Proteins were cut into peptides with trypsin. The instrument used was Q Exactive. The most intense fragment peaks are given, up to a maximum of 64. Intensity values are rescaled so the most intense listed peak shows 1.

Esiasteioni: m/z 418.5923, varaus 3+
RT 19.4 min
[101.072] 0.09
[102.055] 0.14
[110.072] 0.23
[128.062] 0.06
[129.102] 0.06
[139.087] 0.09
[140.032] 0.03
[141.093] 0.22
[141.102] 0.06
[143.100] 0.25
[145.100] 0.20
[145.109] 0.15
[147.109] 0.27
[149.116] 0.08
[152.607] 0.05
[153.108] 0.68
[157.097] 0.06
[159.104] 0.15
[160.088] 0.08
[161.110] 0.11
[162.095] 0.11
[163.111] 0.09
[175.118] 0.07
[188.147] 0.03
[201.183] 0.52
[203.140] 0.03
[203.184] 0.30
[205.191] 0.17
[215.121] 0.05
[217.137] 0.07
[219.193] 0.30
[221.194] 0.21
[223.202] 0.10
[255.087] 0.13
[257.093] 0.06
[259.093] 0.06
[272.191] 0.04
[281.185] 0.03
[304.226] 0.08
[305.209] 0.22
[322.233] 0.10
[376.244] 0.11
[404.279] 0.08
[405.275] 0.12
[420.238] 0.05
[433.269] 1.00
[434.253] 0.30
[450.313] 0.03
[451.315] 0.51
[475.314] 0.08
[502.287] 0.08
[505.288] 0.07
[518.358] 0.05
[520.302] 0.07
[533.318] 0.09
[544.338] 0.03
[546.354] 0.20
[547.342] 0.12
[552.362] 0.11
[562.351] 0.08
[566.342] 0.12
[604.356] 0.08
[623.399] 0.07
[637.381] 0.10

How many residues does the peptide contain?
7 amino acid residues.

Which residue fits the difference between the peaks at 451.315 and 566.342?
Taking the difference yields 115.027, in agreement with aspartate (D), residue mass 115.027.

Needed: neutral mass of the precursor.
Subtract 1.00728 from the m/z and multiply the result by 3: 1252.755 Da.

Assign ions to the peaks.
y1 +K(itraq8)	451.315
y2 +D	566.342
y3 +A	637.381
b1 +(itraq8)-A	376.244
b2 +G	433.269
b3 +L	546.354
a2	405.275
a3	518.358
cleaved tag	305.209

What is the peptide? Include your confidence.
{"(itraq8)-AGLAADK(itraq8)": "98%"}

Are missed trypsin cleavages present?
No missed cleavages.